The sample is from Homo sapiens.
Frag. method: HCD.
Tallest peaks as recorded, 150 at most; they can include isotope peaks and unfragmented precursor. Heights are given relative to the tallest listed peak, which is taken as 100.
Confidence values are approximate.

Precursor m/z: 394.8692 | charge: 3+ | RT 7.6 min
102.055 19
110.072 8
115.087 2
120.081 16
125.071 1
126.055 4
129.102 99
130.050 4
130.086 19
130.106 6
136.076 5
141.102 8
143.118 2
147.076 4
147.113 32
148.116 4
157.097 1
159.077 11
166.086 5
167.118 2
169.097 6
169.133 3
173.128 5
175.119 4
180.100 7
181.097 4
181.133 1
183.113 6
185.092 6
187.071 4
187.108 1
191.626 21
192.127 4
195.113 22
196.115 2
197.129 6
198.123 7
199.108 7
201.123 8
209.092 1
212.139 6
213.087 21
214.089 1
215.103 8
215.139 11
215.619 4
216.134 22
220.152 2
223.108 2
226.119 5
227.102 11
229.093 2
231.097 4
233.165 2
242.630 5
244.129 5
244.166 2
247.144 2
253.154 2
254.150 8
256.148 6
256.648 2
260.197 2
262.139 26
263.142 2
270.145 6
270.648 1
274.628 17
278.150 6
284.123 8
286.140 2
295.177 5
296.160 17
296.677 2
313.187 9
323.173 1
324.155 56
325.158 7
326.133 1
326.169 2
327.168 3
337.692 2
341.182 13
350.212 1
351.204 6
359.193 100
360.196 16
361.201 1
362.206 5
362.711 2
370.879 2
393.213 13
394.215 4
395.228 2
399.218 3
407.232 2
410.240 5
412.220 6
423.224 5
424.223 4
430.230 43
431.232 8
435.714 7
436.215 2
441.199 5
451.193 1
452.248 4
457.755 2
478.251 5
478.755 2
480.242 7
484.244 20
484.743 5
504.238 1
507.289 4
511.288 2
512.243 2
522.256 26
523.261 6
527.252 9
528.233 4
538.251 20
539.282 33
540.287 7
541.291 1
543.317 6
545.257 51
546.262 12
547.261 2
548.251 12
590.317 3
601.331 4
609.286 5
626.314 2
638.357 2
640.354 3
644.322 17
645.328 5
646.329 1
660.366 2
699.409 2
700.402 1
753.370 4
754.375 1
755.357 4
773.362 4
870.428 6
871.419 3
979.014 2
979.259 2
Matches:
1) SKPPEVDAPDK (prob. 0.99)
Chemical formula: C51H83N13O19; Precursor error: -5.9 ppm; Intensity explained: 76%; Bonds covered: 9 of 10; Source protein: Soluble lamin-associated protein of 75 kDa (FAM169A, Q9Y6X4); Organism: Homo sapiens
Fragment assignments: y1 +K 147.113, y2 +D 262.139, y3 +P 359.193, y3^2 180.100, y4 +A 430.230, y4^2 215.619, y5 +D 545.257, y6 +V 644.322, y7 +E 773.362, y8 +P 870.428, y8^2 435.714, y9^2 +P 484.244, b2 +SK 216.134, b3 +P 313.187, b3^2 157.097, b4 +P 410.240, b5 +E 539.282, b5^2 270.145, b6 +V 638.357, y1-H2O 129.102, y1-NH3 130.086, y2-H2O 244.129, y3-H2O 341.182, y4-H2O 412.220, y5-H2O 527.252, y5-NH3 528.233, y6-H2O 626.314, y7-H2O 755.357, b2-H2O 198.123, b2-NH3 199.108, b3-H2O 295.177, b3-NH3 296.160, b4-NH3 393.213, b5-NH3 522.256, a5 511.288, int. AP-CO 141.102, int. DA-CO 159.077, int. PP-CO 167.118, int. AP 169.097, int. PD-CO 185.092, int. DA 187.071, int. VD-CO 187.108, int. PP 195.113, int. PE-H2O 209.092, int. PD 213.087, int. VD 215.103, int. PE 227.102, int. DAP 284.123, int. VDA 286.140, int. PPE 324.155, int. PEV 326.169, int. PPEV 423.224, int. PEVD 441.199, int. KPPE 452.248, int. PPEVD 538.251, int. PPEVDA 609.286, E immonium 102.055, y1-H2O+i 130.106, y1+i 148.116, int. PP+i 196.115, int. PD+i 214.089, y2+i 263.142, b5^2+i 270.648, int. PPE+i 325.158, y3+i 360.196, y3+2i 361.201, b4-NH3+i 394.215, y4+i 431.232, y8^2+i 436.215, y9^2+i 484.743, b5-NH3+i 523.261, b5+i 540.287, b5+2i 541.291, y5+i 546.262, y5+2i 547.261, y6+i 645.328, y6+2i 646.329